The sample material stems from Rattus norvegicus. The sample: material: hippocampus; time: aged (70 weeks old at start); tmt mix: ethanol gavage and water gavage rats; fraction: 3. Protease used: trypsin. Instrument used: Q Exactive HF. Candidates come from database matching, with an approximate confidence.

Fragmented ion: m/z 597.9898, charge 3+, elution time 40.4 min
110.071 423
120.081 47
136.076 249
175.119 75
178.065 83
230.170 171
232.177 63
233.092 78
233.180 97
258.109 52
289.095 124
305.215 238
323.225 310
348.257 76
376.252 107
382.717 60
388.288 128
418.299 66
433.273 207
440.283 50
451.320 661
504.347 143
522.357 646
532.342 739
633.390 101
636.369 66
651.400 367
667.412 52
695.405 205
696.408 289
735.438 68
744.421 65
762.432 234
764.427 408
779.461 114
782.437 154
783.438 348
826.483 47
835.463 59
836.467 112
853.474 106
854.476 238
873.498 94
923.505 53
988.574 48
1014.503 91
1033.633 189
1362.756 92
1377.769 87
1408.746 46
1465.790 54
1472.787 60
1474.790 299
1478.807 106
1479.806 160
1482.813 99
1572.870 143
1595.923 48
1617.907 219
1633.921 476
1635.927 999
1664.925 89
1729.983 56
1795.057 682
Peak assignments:
  136.076 immonium Y
  305.215 cleaved tag
  348.257 a1
  376.252 b1
  433.273 b2
  451.320 y1
  504.347 a3
  522.357 y2
  532.342 b3
  633.390 y3-H2O
  651.400 y3
  667.412 a4
  695.405 b4
  762.432 y4-NH3
  764.427 b5-H2O
  779.461 y4
  782.437 b5
  835.463 b6-H2O
  853.474 b6
Likeliest peptide: [+304.2071]-AGVYSAC[+57.0215]QEAK[+304.2071]
Reliability: very high, 99%
Formula: C65[13C]14H128N16[15N]4O24S
Matched intensity: 40%
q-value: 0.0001
Measured neutral mass: 1790.948 Da
Order taken from the database: none